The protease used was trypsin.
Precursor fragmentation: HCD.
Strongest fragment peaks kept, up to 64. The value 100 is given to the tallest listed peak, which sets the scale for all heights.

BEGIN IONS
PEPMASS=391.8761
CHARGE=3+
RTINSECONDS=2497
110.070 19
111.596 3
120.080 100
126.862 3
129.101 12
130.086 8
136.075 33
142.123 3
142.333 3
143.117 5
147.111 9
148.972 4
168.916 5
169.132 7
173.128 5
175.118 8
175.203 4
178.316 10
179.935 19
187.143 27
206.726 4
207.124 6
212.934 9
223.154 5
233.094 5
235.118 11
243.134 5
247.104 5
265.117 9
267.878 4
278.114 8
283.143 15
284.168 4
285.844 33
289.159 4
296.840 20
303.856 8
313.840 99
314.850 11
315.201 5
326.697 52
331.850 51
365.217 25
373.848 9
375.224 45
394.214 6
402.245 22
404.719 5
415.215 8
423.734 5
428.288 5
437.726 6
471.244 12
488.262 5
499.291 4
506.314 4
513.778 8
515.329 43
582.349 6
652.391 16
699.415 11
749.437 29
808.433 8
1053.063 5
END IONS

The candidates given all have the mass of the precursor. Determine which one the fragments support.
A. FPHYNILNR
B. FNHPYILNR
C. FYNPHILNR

C, FYNPHILNR.

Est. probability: 0.99
Marked peaks: immonium F (120.080) | y5++ (326.697) | y6++ (375.224) | y4 (515.329) | immonium Y (136.075) | y6 (749.437) | y3 (402.245) | immonium H (110.070) | y5 (652.391) | a2 (283.143) | int(PH) (235.118) | int(YN) (278.114) | y8++ (513.778) | y1 (175.118) | int(PH-CO) (207.124) | y7-NH3++ (423.734) | y2 (289.159)